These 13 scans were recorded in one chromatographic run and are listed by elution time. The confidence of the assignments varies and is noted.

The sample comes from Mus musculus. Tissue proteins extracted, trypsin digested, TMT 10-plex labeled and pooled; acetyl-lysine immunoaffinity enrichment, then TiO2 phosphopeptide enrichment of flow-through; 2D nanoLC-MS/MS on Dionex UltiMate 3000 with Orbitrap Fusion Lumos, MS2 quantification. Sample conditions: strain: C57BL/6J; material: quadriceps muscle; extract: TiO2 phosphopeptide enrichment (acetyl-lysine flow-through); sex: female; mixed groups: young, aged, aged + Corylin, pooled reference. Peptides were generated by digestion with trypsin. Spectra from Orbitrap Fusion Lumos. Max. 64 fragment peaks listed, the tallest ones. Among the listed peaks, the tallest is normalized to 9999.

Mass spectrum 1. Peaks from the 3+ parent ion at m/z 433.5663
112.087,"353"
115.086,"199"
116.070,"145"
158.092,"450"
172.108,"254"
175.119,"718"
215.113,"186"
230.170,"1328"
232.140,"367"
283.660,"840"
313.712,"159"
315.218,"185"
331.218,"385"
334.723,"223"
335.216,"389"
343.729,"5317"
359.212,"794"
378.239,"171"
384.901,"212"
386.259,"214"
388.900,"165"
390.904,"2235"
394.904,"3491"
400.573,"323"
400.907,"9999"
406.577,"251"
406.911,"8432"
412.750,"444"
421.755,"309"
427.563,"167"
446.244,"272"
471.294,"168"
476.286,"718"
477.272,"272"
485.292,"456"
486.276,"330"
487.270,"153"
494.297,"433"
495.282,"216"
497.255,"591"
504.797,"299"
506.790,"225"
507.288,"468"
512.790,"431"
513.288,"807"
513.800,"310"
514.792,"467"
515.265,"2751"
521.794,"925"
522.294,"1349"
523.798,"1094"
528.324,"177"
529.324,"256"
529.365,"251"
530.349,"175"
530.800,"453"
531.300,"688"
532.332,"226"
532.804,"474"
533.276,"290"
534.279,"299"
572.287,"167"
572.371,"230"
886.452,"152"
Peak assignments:
175.12	y1
232.14	y2
343.73	y4²⁺
359.21	b1
446.24	b2
534.28	b5²⁺
158.09	y1-NH3
215.11	y2-NH3
572.37	y3-NH3
335.22	y4-NH3²⁺
378.24	y5-H3PO4²⁺
421.76	y6-H3PO4²⁺
515.27	b3-H3PO4
485.29	b5-H3PO4²⁺
513.80	b6-H3PO4²⁺
331.22	a1
400.91	p-H3PO4³⁺
427.56	p-H2O³⁺
112.09	imm R-NH3
230.17	intact tag
Potential peptides:
1. [+229.1629]-ESS[+79.9663]PK[+229.1629]GR | 98%
Mods: a TMT 6/10/11-plex tag on the N-terminus, phosphorylation on S3 and a TMT 6/10/11-plex tag on K5 | Protein: Methyl-CpG-binding protein 2 (Mecp2, Q9Z2D6)

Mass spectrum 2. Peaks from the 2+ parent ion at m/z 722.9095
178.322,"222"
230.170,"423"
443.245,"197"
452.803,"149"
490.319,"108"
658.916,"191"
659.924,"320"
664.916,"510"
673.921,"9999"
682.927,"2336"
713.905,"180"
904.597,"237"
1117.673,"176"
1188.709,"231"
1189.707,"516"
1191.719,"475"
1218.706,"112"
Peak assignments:
490.32	y3
904.60	y5
452.80	y5²⁺
443.25	b3-H3PO4
673.92	p-H3PO4²⁺
713.91	p-H2O²⁺
230.17	intact tag
Potential peptides:
1. [+229.1629]-S[+79.9663]GSGK[+229.1629]GGK[+229.1629] | 50%
2. [+229.1629]-SGS[+79.9663]GK[+229.1629]GGK[+229.1629] | 40%
Too few site-determining ions to place the modification firmly.
Protein: Peptidyl-prolyl cis-trans isomerase NIMA-interacting 4 (Pin4, Q9CWW6)

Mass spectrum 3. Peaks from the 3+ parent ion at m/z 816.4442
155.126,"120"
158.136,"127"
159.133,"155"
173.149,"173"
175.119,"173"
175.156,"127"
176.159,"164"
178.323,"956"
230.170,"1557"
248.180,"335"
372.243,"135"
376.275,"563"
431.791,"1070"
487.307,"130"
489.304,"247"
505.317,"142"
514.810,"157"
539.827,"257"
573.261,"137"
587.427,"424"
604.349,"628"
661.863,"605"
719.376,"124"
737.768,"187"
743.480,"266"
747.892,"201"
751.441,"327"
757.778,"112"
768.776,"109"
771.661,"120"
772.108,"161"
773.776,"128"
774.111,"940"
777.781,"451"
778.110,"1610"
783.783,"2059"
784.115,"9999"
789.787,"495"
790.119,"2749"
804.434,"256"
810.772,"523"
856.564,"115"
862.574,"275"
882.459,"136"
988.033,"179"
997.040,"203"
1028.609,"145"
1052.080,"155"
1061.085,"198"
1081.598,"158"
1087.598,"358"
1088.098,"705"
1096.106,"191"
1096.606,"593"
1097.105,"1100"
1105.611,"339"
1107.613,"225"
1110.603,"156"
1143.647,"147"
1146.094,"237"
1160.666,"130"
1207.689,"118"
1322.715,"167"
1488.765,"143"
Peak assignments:
376.28	y1
505.32	y2
862.57	y3
431.79	y3²⁺
489.30	y4²⁺
539.83	y5²⁺
1207.69	y6
604.35	y6²⁺
1322.72	y7
661.86	y7²⁺
587.43	b1
487.31	y2-H2O
743.48	b3-H3PO4
372.24	b3-H3PO4²⁺
856.56	b4-H3PO4
783.78	p-H3PO4³⁺
810.77	p-NH3³⁺
230.17	intact tag
Potential peptides:
1. [+229.1629]-K[+229.1629]SS[+79.9663]LGNDETDK[+229.1629]EK[+229.1629] | 60%
2. [+229.1629]-K[+229.1629]S[+79.9663]SLGNDETDK[+229.1629]EK[+229.1629] | 40%
Too few site-determining ions to place the modification firmly.
Protein: Protein cordon-bleu (Cobl, Q5NBX1)

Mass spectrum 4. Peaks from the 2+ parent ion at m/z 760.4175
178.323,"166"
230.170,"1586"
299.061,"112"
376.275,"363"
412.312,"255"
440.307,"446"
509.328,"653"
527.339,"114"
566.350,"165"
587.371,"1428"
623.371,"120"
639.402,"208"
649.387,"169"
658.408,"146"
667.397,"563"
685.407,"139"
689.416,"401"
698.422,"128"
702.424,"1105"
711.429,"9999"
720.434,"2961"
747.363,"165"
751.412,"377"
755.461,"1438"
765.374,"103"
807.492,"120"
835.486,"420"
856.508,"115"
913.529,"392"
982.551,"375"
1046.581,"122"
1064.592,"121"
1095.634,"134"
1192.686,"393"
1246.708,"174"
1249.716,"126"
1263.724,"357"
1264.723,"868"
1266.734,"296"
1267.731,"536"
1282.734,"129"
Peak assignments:
376.28	y1
587.37	y3
658.41	y4
755.46	y5
856.51	y6
913.53	y7
440.31	b2
765.37	b5
982.55	y8-H3PO4
1095.63	y9-H3PO4
509.33	b3-H3PO4
566.35	b4-H3PO4
667.40	b5-H3PO4
747.36	b5-H2O
835.49	b7-H3PO4
1046.58	b9-H3PO4
412.31	a2
711.43	p-H3PO4²⁺
751.41	p-H2O²⁺
230.17	intact tag
Potential peptides:
1. [+229.1629]-PLS[+79.9663]GTPAPNK[+229.1629] | 99%
Mods: a TMT 6/10/11-plex tag on the N-terminus, phosphorylation on S3 and a TMT 6/10/11-plex tag on K10 | Protein: Myozenin-1 (Myoz1, Q9JK37)

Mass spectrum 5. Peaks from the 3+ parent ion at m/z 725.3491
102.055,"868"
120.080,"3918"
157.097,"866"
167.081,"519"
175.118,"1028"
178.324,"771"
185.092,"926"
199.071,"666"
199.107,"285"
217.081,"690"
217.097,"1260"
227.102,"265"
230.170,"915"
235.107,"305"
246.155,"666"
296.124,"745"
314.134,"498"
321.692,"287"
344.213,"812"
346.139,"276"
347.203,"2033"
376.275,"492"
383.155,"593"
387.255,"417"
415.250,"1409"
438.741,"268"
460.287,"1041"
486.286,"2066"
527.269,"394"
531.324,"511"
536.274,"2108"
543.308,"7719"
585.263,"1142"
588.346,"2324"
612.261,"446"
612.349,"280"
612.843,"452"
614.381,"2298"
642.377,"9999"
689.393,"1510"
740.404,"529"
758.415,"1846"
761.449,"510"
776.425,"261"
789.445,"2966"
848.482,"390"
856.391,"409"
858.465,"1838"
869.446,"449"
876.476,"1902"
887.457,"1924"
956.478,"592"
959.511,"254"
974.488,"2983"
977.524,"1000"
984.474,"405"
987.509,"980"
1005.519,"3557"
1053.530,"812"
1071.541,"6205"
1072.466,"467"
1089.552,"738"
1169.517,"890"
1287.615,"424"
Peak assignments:
175.12	y1
246.16	y2
347.20	y3
460.29	y4
531.32	y5
588.35	y6
689.39	y7
856.39	y8
1072.47	y10
1169.52	y11
585.26	y11²⁺
344.21	b1
415.25	b2
486.29	b3
543.31	b4
642.38	b5
789.45	b6
876.48	b7
1005.52	b8
758.42	y8-H3PO4
887.46	y9-H3PO4
974.49	y10-H3PO4
1071.54	y11-H3PO4
536.27	y11-H3PO4²⁺
1287.62	y13-H3PO4
858.47	b7-H2O
987.51	b8-H2O
387.26	a2
614.38	a5
761.45	a6
848.48	a7
977.52	a8
157.10	internal-GV
167.08	internal-PS-H2O
185.09	internal-PS
199.07	internal-SE-H2O
199.11	internal-EP-CO
217.08	internal-SE
217.10	internal-FS-H2O
227.10	internal-EP
235.11	internal-FS
296.12	internal-SEP-H2O
314.13	internal-SEP
102.06	imm E
120.08	imm F
230.17	intact tag
Potential peptides:
1. [+229.1629]-NAAGVFSEPSES[+79.9663]TGAITAR | 95%
Mods: a TMT 6/10/11-plex tag on the N-terminus and phosphorylation on S12 | Protein: Titin (Ttn, A2ASS6)

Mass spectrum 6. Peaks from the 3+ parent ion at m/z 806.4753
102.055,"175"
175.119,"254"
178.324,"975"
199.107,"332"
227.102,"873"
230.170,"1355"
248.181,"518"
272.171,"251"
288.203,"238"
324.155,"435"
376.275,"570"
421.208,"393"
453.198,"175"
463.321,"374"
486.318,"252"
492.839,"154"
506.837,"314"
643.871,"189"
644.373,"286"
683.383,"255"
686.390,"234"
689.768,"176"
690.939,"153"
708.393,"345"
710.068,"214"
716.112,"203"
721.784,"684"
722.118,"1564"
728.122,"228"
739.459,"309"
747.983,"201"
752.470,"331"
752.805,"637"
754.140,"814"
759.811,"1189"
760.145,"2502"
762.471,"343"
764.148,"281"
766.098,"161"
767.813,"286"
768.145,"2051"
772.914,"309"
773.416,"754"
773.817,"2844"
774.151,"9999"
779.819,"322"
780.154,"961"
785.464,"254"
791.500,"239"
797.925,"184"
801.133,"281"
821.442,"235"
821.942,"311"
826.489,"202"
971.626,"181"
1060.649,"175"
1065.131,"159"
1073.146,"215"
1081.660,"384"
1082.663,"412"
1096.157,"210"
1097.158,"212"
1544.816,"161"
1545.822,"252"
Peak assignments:
175.12	y1
272.17	y2
739.46	y6
826.49	y7
683.38	b8²⁺
463.32	b4-H3PO4²⁺
506.84	b5-H3PO4²⁺
690.94	b9-H3PO4²⁺
773.82	p-H3PO4³⁺
230.17	intact tag
Potential peptides:
1. [+229.1629]-RK[+229.1629]LS[+79.9663]SPTGLLSPTLRPR | 65%
2. [+229.1629]-RK[+229.1629]LSS[+79.9663]PTGLLSPTLRPR | 25%
Too few site-determining ions to place the modification firmly.
Protein: Myosin XVIIIb (Myo18b, E9PV66)

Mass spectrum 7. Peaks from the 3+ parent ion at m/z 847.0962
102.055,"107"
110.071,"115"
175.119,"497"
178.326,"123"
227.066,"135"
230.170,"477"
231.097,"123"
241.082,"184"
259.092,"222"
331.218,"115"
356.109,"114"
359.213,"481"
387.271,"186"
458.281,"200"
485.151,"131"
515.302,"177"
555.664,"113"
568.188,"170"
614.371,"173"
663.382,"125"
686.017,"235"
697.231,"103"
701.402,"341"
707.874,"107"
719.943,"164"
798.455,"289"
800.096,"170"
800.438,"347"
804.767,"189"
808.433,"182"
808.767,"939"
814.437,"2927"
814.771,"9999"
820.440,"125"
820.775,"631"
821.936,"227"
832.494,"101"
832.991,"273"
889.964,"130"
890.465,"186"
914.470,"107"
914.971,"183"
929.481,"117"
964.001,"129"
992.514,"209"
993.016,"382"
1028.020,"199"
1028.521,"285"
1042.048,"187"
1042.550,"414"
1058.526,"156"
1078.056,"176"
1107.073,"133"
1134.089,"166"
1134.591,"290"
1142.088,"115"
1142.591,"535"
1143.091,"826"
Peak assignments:
175.12	y1
387.27	y3
663.38	y5
800.44	y6
929.48	y7
1058.53	y8
707.87	y11²⁺
359.21	b1
458.28	b2
515.30	b3
614.37	b4
701.40	b5
914.47	y16-H3PO4²⁺
964.00	y17-H3PO4²⁺
992.51	y18-H3PO4²⁺
1042.05	y19-H3PO4²⁺
889.96	b15-H3PO4²⁺
1028.02	b17-H3PO4²⁺
1134.09	b19-H3PO4²⁺
331.22	a1
814.44	p-H3PO4³⁺
102.06	imm E
110.07	imm H
230.17	intact tag
890.47	b15-H3PO4²⁺ 13C
914.97	y16-H3PO4²⁺ 13C
993.02	y18-H3PO4²⁺ 13C
1028.52	b17-H3PO4²⁺ 13C
1042.55	y19-H3PO4²⁺ 13C
1134.59	b19-H3PO4²⁺ 13C
Potential peptides:
1. [+229.1629]-EVGVSIS[+79.9663]GSTVREEHFEVLR | 45%
2. [+229.1629]-EVGVSISGS[+79.9663]TVREEHFEVLR | 45%
Too few site-determining ions to place the modification firmly.
Protein: Titin (Ttn, A2ASS6)

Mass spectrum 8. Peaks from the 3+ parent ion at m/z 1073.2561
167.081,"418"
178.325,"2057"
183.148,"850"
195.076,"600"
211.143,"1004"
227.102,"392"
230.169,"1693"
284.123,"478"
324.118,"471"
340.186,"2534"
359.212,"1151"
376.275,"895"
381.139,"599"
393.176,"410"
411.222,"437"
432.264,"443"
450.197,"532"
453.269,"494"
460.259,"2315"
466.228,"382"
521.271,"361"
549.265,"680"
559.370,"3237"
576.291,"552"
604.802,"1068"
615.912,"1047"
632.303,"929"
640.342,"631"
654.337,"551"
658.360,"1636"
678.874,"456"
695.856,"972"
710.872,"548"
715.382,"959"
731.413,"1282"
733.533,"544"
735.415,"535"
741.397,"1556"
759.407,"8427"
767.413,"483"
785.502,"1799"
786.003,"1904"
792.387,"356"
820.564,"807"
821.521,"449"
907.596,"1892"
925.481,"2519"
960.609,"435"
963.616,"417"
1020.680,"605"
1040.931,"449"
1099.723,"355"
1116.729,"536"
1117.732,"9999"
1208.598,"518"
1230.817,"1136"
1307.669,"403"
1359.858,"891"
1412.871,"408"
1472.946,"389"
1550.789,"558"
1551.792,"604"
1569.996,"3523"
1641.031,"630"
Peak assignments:
376.28	y1
733.53	y2
820.56	y3
907.60	y4
1020.68	y5
1117.73	y6
559.37	y6²⁺
1230.82	y7
615.91	y7²⁺
1359.86	y8
1472.95	y9
1570.00	y10
785.50	y10²⁺
1641.03	y11
359.21	b1
460.26	b2
658.36	b4
759.41	b5
1099.72	y6-H2O
640.34	b4-H2O
741.40	b5-H2O
925.48	b7-H3PO4
1208.60	b10-H3PO4
1307.67	b11-H3PO4
1550.79	b14-H3PO4
432.26	a2
731.41	a5
183.15	internal-PL-CO
211.14	internal-PL
227.10	internal-PE
284.12	internal-PEG
340.19	internal-PLE
411.22	internal-APLE
453.27	internal-PLEI
230.17	intact tag
786.00	y10²⁺ 13C
1551.79	b14-H3PO4 13C
Potential peptides:
1. [+229.1629]-ETPTTPS[+79.9663]PEGVTAAPLEIPISSK[+229.1629]K[+229.1629] | 98%
Mods: a TMT 6/10/11-plex tag on the N-terminus, phosphorylation on S7, a TMT 6/10/11-plex tag on K23 and a TMT 6/10/11-plex tag on K24 | Protein: Nascent polypeptide-associated complex subunit alpha, muscle-specific form (Naca, P70670)

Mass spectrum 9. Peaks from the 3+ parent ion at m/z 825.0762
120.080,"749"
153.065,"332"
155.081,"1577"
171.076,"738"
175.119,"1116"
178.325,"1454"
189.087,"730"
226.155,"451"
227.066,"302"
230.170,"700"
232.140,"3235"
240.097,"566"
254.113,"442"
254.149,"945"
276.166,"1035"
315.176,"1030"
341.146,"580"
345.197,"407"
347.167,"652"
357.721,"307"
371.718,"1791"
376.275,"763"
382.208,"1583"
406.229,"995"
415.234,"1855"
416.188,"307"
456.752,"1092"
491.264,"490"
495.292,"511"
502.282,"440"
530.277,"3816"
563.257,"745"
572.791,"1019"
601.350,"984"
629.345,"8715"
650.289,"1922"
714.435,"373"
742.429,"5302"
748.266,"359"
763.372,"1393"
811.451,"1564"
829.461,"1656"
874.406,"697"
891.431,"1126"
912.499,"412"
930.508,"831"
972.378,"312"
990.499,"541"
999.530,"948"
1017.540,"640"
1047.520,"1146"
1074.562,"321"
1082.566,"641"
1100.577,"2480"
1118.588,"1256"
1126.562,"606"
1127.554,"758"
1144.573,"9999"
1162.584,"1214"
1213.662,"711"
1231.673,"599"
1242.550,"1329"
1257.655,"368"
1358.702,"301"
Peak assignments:
175.12	y1
232.14	y2
347.17	y3
748.27	y6
1242.55	y11
345.20	b1
530.28	b3
629.35	b4
742.43	b5
829.46	b6
930.51	b7
1017.54	b8
1118.59	b9
1231.67	b10
416.19	y4-H3PO4
563.26	y5-H3PO4
650.29	y6-H3PO4
763.37	y7-H3PO4
891.43	y8-H3PO4
972.38	y8-NH3
990.50	y9-H3PO4
1047.52	y10-H3PO4
1144.57	y11-H3PO4
572.79	y11-H3PO4²⁺
1257.66	y12-H3PO4
1358.70	y13-H3PO4
811.45	b6-H2O
912.50	b7-H2O
999.53	b8-H2O
1100.58	b9-H2O
1213.66	b10-H2O
502.28	a3
601.35	a4
714.44	a5
155.08	internal-PG
171.08	internal-ST-H2O
189.09	internal-ST
254.15	internal-PGV
382.21	internal-PGVQ
495.29	internal-PGVQI
120.08	imm F
230.17	intact tag
Potential peptides:
1. [+229.1629]-DGQVISTSTLPGVQISFS[+79.9663]DGR | 98%
Mods: a TMT 6/10/11-plex tag on the N-terminus and phosphorylation on S18 | Protein: Titin (Ttn, A2ASS6)

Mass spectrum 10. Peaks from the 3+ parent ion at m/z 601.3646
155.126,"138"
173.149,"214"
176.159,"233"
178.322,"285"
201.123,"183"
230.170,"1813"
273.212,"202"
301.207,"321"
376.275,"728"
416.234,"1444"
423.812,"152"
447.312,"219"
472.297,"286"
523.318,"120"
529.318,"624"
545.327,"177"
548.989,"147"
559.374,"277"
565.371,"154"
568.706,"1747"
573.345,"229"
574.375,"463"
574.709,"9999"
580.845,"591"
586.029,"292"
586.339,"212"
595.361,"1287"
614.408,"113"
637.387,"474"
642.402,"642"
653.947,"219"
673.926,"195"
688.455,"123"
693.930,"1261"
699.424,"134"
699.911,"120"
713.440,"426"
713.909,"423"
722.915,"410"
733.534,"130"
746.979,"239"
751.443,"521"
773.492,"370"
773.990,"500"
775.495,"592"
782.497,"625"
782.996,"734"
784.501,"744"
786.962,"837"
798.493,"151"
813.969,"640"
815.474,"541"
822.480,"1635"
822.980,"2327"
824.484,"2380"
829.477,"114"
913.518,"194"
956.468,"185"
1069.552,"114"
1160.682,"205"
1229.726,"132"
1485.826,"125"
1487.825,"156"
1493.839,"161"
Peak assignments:
376.28	y1
733.53	y2
423.81	y3²⁺
545.33	y4²⁺
1160.68	y5
580.85	y5²⁺
637.39	y6²⁺
693.93	y7²⁺
751.44	y8²⁺
301.21	b1
416.23	b2
529.32	b3
642.40	b4
713.44	b5
956.47	b6
1069.55	b7
713.91	b8²⁺
273.21	a1
614.41	a4
568.71	p-H3PO4³⁺
595.36	p-H2O³⁺
230.17	intact tag
Potential peptides:
1. [+229.1629]-ADLIAY[+79.9663]LK[+229.1629]K[+229.1629] | 99%
Mods: a TMT 6/10/11-plex tag on the N-terminus, phosphorylation on Y6, a TMT 6/10/11-plex tag on K8 and a TMT 6/10/11-plex tag on K9 | Protein: Cytochrome c, somatic (Cycs, P62897)

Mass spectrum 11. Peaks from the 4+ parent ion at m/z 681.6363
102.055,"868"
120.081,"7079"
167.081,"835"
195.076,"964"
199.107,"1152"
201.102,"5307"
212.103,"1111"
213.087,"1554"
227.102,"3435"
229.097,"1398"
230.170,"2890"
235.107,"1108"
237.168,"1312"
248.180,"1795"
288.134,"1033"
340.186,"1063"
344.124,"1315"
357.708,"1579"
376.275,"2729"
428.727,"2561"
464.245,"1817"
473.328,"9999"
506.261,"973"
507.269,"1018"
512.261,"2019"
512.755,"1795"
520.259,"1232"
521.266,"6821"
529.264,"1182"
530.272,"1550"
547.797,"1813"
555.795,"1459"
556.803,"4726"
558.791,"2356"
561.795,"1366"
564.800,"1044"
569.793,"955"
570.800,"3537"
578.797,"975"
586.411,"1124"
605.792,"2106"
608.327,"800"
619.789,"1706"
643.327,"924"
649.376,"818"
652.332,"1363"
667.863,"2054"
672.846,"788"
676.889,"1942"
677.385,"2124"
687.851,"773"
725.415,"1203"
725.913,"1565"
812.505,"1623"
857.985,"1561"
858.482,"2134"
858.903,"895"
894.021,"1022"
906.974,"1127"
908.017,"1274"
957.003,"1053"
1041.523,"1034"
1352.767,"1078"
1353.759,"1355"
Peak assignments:
376.28	y1
473.33	y2
237.17	y2²⁺
586.41	y3
812.51	y5
906.97	b14²⁺
1352.77	b10-H3PO4
676.89	b10-H3PO4²⁺
725.42	b11-H3PO4²⁺
857.99	b14-H3PO4²⁺
340.19	internal-PEI
102.06	imm E
230.17	intact tag
677.39	b10-H3PO4²⁺ 13C
725.91	b11-H3PO4²⁺ 13C
858.48	b14-H3PO4²⁺ 13C
Potential peptides:
1. [+229.1629]-IAIITQREES[+79.9663]PPPAVPEIPK[+229.1629] | 60%
2. [+229.1629]-IAIIT[+79.9663]QREESPPPAVPEIPK[+229.1629] | 30%
Too few site-determining ions to place the modification firmly.
Protein: Titin (Ttn, A2ASS6)

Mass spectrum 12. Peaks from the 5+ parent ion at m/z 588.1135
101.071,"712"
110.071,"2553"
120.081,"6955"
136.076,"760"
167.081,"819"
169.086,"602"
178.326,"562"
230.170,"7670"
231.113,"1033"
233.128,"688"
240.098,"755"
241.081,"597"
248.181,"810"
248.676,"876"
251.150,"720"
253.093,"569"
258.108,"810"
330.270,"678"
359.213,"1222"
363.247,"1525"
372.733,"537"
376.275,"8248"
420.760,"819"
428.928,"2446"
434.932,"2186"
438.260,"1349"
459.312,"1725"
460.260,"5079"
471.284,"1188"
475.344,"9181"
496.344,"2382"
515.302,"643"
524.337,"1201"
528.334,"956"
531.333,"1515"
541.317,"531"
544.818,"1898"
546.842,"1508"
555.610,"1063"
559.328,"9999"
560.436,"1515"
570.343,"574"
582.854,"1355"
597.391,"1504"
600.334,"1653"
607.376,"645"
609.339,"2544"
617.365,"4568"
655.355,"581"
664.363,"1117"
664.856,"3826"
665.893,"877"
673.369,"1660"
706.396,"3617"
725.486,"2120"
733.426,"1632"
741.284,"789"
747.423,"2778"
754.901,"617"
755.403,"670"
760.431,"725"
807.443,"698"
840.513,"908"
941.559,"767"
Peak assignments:
376.28	y1
475.34	y2
725.49	y4
363.25	y4²⁺
840.51	y5
420.76	y5²⁺
941.56	y6
471.28	y6²⁺
544.82	y7²⁺
609.34	y8²⁺
673.37	y9²⁺
754.90	y10²⁺
359.21	b1
460.26	b2
559.33	b3
706.40	b4
807.44	b5
582.85	b6²⁺
600.33	y8-H2O²⁺
664.36	y9-H2O²⁺
664.86	y9-NH3²⁺
541.32	b3-H2O
617.37	b7-H3PO4²⁺
665.89	b8-H3PO4²⁺
747.42	b9-H3PO4²⁺
531.33	a3
240.10	internal-QE-H2O
251.15	internal-HL
253.09	internal-DH
258.11	internal-QE
459.31	internal-TK[+229.1629]
101.07	imm Q
110.07	imm H
120.08	imm F
136.08	imm Y
230.17	intact tag
755.40	y10²⁺ 13C
Potential peptides:
1. [+229.1629]-ETVFTK[+229.1629]S[+79.9663]PYQEFTDHLVK[+229.1629] | 99%
Mods: a TMT 6/10/11-plex tag on the N-terminus, a TMT 6/10/11-plex tag on K6, phosphorylation on S7 and a TMT 6/10/11-plex tag on K18 | Protein: Small ribosomal subunit protein uS5 (Rps2, P25444)

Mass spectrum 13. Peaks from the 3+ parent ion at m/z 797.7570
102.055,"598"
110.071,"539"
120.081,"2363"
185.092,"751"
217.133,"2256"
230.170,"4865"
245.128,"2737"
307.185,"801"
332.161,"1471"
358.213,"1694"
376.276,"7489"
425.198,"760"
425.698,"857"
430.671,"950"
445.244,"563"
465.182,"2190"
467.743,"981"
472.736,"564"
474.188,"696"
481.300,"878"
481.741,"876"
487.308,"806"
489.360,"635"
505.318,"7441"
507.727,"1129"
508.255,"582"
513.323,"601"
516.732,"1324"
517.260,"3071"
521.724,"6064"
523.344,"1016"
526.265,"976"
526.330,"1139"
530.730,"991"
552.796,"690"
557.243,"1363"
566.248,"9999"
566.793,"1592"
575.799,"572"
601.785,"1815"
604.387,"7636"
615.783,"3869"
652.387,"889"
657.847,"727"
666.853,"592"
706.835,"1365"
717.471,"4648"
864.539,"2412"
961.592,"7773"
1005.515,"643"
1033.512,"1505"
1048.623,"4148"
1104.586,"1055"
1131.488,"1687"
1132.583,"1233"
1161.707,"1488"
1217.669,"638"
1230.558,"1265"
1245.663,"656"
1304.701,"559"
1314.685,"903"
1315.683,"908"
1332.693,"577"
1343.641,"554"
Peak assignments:
376.28	y1
505.32	y2
604.39	y3
717.47	y4
864.54	y5
961.59	y6
481.30	y6²⁺
1048.62	y7
1161.71	y8
430.67	b5²⁺
474.19	b6²⁺
530.73	b7²⁺
1131.49	b8
566.25	b8²⁺
1230.56	b9
615.78	b9²⁺
1343.64	b10
487.31	y2-H2O
526.33	b3-H3PO4
307.19	b4-H3PO4²⁺
425.20	b6-H3PO4²⁺
465.18	b6-H2O²⁺
481.74	b7-H3PO4²⁺
521.72	b7-H2O²⁺
1033.51	b8-H3PO4
517.26	b8-H3PO4²⁺
557.24	b8-H2O²⁺
1132.58	b9-H3PO4
566.79	b9-H3PO4²⁺
1245.66	b10-H3PO4
1332.69	b11-H3PO4
666.85	b11-H3PO4²⁺
706.84	b11-H2O²⁺
185.09	internal-SP
217.13	internal-PF-CO
245.13	internal-PF
332.16	internal-SPF
358.21	internal-PFL
445.24	internal-ISPF
102.06	imm E
120.08	imm F
230.17	intact tag
Potential peptides:
1. [+229.1629]-RAS[+79.9663]SC[+45.9877]SLAVISPFLVEK[+229.1629] | 50%
2. [+229.1629]-RASS[+79.9663]C[+45.9877]SLAVISPFLVEK[+229.1629] | 45%
Too few site-determining ions to place the modification firmly.
Protein: Receptor-interacting serine/threonine-protein kinase 2 (Ripk2, P58801)